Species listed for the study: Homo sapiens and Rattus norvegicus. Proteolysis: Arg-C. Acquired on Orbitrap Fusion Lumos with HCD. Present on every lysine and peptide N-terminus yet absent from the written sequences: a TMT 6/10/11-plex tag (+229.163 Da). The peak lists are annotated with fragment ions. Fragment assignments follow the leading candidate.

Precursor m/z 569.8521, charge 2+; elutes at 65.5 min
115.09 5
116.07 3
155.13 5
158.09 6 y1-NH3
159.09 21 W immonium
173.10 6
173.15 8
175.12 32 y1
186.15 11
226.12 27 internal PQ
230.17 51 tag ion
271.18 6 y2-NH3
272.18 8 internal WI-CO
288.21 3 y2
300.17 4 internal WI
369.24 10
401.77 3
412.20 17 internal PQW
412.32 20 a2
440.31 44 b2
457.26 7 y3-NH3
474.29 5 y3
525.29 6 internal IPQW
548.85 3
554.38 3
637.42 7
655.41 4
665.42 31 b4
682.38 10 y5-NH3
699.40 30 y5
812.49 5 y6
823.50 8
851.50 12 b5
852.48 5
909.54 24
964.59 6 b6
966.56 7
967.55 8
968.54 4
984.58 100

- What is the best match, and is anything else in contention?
  PIPQWIR
Conf.: very strong

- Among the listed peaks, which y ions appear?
  y1, y2, y3, y5 and y6.

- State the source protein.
  Putative ribosomal protein eL39-like 5 (RPL39P5, Q59GN2, Homo sapiens), residues 22 to 28; the same sequence is also encoded elsewhere (other genes: 2).

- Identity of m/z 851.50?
  m/z 851.50 = b5; the first 5 residues (PIPQW), charge 1+.

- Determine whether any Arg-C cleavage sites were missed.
  There are none.